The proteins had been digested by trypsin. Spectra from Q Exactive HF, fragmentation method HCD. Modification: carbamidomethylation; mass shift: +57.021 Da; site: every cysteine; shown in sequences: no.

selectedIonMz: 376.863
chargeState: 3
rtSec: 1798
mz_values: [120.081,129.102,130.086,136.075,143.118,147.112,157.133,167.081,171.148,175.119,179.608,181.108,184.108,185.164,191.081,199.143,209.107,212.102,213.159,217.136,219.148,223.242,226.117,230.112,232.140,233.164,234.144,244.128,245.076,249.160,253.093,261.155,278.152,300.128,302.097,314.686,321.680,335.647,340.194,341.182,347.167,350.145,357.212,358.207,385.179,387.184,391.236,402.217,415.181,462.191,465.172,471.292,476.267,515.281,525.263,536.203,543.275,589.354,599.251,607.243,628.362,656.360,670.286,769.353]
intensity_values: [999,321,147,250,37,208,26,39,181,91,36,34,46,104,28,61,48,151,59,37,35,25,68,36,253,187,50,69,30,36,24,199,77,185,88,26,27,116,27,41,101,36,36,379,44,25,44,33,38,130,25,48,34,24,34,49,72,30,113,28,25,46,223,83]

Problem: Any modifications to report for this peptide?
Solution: Modifications to report: none.

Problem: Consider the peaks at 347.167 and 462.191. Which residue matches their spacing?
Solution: A gap of 115.024 fits aspartate (D), residue mass 115.027.

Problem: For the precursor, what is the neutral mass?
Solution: Applying (m/z − 1.00728) × 3 yields 1127.567 Da.

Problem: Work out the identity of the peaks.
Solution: 175.119 is y1, 232.140 is y2, 347.167 is y3, 462.191 is y4, 599.251 is y5, 300.128 is y5 2+, 670.286 is y6, 335.647 is y6 2+, 769.353 is y7, 385.179 is y7 2+, 261.155 is b2, 233.164 is a2, 171.148 is int(VV-CO), 185.164 is int(LV-CO), 199.143 is int(VV), 213.159 is int(LV), 253.093 is int(HD), 120.081 is Imm-F

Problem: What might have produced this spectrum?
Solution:
1) FLVVAHDDGR, 0.99

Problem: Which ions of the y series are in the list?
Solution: y1, y2, y3, y4, y5, y6 and y7.

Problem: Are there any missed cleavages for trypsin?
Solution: No missed sites.

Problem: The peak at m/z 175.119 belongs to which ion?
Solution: m/z 175.119, ion y1, the last residue (R), charge 1+.